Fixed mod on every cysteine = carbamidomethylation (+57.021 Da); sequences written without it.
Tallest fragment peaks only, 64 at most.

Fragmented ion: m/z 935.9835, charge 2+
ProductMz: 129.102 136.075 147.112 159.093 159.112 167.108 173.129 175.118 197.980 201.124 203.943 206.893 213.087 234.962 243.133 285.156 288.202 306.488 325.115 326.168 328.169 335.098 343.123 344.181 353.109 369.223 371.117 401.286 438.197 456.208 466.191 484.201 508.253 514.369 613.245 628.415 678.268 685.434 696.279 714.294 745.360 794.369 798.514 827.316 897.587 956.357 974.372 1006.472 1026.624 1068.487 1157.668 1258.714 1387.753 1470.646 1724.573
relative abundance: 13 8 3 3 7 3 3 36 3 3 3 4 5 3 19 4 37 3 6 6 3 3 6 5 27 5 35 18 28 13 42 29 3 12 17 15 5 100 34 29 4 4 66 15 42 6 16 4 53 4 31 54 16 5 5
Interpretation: [Gln->pyro-Glu]-QDGSLETMEVLGNLILR
Assignment confidence: near certain, 99%
Theoretical neutral mass: 1869.9506 Da | Precursor mass error: +1.0 ppm | Share of listed intensity explained: 85% | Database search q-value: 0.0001 | Precursor neutral mass: 1869.952 Da | Stretches of unproven order: Q1-S4
Fragment assignments: 173.13 (internal SL-CO), 175.12 (y1), 201.12 (internal SL), 243.13 (internal LE), 285.16 (internal LGN), 288.20 (y2), 326.17 (internal LET-H2O), 343.12 (a4), 344.18 (internal LET), 353.11 (b4-H2O), 371.12 (b4), 401.29 (y3), 456.21 (a5), 466.19 (b5-H2O), 484.20 (b5), 514.37 (y4), 613.25 (b6), 628.42 (y5), 685.43 (y6), 696.28 (b7-H2O), 714.29 (b7), 798.51 (y7), 827.32 (b8-H2O), 897.59 (y8), 956.36 (b9-H2O), 974.37 (b9), 1026.62 (y9), 1157.67 (y10), 1258.71 (y11), 1387.75 (y12)

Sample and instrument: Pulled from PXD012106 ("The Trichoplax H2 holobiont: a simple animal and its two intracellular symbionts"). Organism of origin: Trichoplax sp. H2. Experimental condition: material: whole animals. Digestion protease: trypsin. The fragmentation method was HCD, and the measurements were made on Q Exactive.